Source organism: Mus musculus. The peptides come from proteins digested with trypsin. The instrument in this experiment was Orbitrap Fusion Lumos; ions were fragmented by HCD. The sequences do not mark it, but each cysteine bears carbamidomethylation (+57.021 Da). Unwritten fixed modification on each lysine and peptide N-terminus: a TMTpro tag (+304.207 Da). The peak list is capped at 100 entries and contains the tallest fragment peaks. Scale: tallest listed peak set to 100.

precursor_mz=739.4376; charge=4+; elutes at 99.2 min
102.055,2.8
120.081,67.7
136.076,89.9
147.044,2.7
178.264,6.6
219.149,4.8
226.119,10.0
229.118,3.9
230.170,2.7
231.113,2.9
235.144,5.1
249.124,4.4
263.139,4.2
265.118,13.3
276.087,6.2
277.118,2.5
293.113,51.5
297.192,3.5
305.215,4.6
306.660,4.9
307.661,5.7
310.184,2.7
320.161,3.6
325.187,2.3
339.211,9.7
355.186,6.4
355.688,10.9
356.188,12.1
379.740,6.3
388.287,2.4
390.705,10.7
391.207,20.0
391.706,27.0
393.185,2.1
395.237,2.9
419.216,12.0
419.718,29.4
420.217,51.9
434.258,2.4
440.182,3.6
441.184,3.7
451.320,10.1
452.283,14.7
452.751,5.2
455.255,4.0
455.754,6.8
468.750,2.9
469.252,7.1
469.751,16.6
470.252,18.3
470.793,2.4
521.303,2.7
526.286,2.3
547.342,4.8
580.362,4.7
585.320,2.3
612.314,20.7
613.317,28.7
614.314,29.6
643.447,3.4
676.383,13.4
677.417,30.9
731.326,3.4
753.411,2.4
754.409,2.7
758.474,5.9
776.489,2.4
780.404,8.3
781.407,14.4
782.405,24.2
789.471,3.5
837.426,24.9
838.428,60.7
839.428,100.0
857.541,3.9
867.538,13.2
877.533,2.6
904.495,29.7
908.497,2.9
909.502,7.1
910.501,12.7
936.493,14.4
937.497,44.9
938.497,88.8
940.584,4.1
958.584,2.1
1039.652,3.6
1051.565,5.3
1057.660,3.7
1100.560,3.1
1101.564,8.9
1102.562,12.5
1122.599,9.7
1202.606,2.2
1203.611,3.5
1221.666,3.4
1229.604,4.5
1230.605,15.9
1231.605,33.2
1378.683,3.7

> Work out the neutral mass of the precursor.
2953.721 Da, calculated as (m/z − 1.00728) × 4.

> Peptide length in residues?
Residues: 18.

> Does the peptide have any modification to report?
Modifications to report: none.

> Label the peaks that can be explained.
imm E = 102.055, imm F = 120.081, intact tag = 305.215, y3(2+) = 339.211, y4-18(2+) = 379.740, b1 = 434.258, y1 = 451.320, b2 = 547.342, y2 = 580.362, b3 = 676.383, y3 = 677.417, y4-18 = 758.474, y4 = 776.489, b4 = 789.471, y10(2+) = 867.538, y5 = 877.533, b5 = 904.495, y6-18 = 958.584, b6 = 1051.565, b7 = 1122.599, b8 = 1221.666

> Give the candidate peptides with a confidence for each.
EIELDFAVPLKDVTVPEK
Confidence: near certain

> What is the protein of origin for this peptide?
Titin (Ttn, A2ASS6), residues 13272 to 13289.

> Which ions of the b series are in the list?
b1, b2, b3, b4, b5, b6, b7 and b8.

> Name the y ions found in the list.
y1, y2, y3, y4, y5 and y10.

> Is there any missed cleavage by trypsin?
Missed cleavages: 1; C-terminal to K11.